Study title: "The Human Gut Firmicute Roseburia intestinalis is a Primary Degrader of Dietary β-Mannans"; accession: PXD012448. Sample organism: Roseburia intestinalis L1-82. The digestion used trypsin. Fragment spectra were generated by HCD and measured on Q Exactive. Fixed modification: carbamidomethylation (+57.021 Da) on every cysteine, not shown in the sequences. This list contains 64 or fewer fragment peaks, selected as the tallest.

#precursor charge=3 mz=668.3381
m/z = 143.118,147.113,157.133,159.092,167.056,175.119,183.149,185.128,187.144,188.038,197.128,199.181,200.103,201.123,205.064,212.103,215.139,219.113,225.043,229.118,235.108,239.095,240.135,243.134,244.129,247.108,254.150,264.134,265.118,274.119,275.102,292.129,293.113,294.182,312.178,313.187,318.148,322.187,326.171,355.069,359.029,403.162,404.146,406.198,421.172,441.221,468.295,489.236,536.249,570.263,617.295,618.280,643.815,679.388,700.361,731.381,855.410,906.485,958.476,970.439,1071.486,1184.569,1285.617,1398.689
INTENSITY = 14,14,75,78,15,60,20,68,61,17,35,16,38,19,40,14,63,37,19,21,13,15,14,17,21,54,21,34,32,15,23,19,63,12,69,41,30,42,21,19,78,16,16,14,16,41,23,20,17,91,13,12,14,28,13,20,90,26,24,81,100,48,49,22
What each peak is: y_1 +R 175.119 | y_2 +H 312.178 | y_3 +E 441.221 | y_4 +E 570.263 | y_6 +WV 855.410 | y_7 +D 970.439 | y_8 +T 1071.486 | y_8^2 536.249 | y_9 +L 1184.569 | y_10 +T 1285.617 | y_11 +L 1398.689 | b_2 +LA 185.128 | b_3 +Q 313.187 | b_6-18 700.361 | a_2 157.133 | int. LT-28 187.144 | int. LT-18 197.128 | int. AQ 200.103 | int. VE-28 201.123 | int. LT 215.139 | int. VE 229.118 | int. EL 243.134 | int. QY-28 264.134 | int. YE-28 265.118 | int. YE-18 275.102 | int. QY 292.129 | int. YE 293.113 | int. TDW 403.162 | int. YEL 406.198 | int. QYE 421.172 | imm W 159.092
Ranking:
1) LAQYELTLTDWVEEHR, probability 0.99
PTMs: none
Formula: C90H135N23O29
Theoretical neutral mass: 2001.9796 Da
Mass error: +6.4 ppm
Intensity explained: 65%
Bonds covered: 12 of 15
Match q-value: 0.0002
From protein: L-fucose isomerase C-terminal domain-containing protein (RIL182_01265, C7GDQ7)
Species: Roseburia intestinalis
Residues whose order the peaks leave open: L1-A2, Y4-E5, W11-V12